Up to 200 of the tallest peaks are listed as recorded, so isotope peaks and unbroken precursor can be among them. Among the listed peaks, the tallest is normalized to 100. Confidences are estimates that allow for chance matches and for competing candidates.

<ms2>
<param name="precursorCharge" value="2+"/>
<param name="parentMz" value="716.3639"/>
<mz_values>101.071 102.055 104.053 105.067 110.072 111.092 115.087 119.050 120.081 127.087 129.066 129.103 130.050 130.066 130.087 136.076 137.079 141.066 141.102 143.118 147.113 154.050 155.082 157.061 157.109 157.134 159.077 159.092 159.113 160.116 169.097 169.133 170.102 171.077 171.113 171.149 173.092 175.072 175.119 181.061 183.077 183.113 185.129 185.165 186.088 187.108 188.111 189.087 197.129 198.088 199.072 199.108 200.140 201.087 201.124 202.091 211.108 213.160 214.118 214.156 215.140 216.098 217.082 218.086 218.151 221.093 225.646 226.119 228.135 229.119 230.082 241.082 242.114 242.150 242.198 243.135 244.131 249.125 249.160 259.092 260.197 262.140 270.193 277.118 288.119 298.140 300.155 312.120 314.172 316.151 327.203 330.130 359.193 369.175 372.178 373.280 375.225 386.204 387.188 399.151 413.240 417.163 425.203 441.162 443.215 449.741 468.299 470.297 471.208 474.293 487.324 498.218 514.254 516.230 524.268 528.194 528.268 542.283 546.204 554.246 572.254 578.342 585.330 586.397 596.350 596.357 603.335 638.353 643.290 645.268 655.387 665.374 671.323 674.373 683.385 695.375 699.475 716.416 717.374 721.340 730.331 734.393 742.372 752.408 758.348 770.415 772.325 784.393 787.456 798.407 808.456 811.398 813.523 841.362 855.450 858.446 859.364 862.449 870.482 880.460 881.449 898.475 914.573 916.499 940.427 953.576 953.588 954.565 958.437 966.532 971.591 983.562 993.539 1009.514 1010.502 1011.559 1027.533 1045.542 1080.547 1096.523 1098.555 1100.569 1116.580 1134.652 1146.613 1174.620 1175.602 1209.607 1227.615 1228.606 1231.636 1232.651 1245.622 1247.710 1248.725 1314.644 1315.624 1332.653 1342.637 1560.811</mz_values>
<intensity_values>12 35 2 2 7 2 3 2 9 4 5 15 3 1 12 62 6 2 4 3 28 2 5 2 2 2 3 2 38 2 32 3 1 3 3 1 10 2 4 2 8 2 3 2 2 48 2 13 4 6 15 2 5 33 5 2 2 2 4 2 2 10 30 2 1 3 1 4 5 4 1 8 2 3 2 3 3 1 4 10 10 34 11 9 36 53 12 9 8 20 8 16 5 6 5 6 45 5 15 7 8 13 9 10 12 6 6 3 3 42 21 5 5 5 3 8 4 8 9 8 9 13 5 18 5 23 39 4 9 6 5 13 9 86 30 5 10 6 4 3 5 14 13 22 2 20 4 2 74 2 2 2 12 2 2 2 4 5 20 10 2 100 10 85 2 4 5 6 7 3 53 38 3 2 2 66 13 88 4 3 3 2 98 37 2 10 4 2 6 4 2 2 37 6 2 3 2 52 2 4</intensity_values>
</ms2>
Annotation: 147.113 y1, 262.140 y2, 375.225 y3, 474.293 y4, 603.335 y5, 674.373 y6, 787.456 y7, 916.499 y8, 1045.542 y9, 1116.580 y10, 1245.622 y11, 1332.653 y12, 187.108 b2, 316.151 b3, 387.188 b4, 516.230 b5, 645.268 b6, 958.437 b9, 129.103 y1-18, 130.087 y1-17, 244.131 y2-18, 585.330 y5-18, 1027.533 y9-18, 1227.615 y11-18, 1314.644 y12-18, 1315.624 y12-17, 169.097 b2-18, 298.140 b3-18, 369.175 b4-18, 498.218 b5-18, 940.427 b9-18, 159.113 a2, 359.193 a4, 157.134 int(LA-28), 173.092 int(EA-28), 183.077 int(EA-18), 185.129 int(LA), 185.165 int(VL-28), 189.087 int(SE-28), 199.072 int(SE-18), 201.087 int(EA), 201.124 int(EV-28), 211.108 int(EV-18), 213.160 int(VL), 215.140 int(EL-28), 217.082 int(SE), 229.119 int(EV), 241.082 int(EE-18), 243.135 int(EL), 259.092 int(EE), 288.119 int(SEA), 300.155 int(AEV), 312.120 int(EAE-18), 314.172 int(ELA), 330.130 int(EAE), 372.178 int(EEL), 413.240 int(LAEV), 417.163 int(SEAE), 443.215 int(AEEL), 102.055 imm E, 160.116 a2 isotope, 170.102 b2-18 isotope, 188.111 b2 isotope, 202.091 int(EA) isotope, 218.086 int(SE) isotope
First choice: VSEAEELAEVLDK
Confidence: almost certain, 99%
Modified residues: none; Chemical formula: C61H102N14O25; Precursor error: -0.6 ppm; Explained intensity: 55%; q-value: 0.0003; Protein: Indolepyruvate decarboxylase (ipdC, A0A7H8UEH7); Species: Enterobacter cloacae; Observed mass: 1430.713 Da; Residues whose order the peaks leave open: none

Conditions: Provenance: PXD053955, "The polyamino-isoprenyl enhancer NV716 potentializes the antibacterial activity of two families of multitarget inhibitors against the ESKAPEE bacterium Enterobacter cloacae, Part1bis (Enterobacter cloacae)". Sample origin: Enterobacter cloacae. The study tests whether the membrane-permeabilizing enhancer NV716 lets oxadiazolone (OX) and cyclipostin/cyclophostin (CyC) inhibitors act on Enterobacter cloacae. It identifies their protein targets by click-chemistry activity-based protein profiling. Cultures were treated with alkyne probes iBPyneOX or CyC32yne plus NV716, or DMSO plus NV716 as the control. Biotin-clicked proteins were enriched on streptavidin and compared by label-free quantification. Sample details: strain: ATCC 23355; material: cell lysate; extract: streptavidin enrichment of click-labelled proteins. Cleavage enzyme: trypsin. MS instrument: Q Exactive Plus. The software merged each recognised isotope cluster into one peak at charge 1.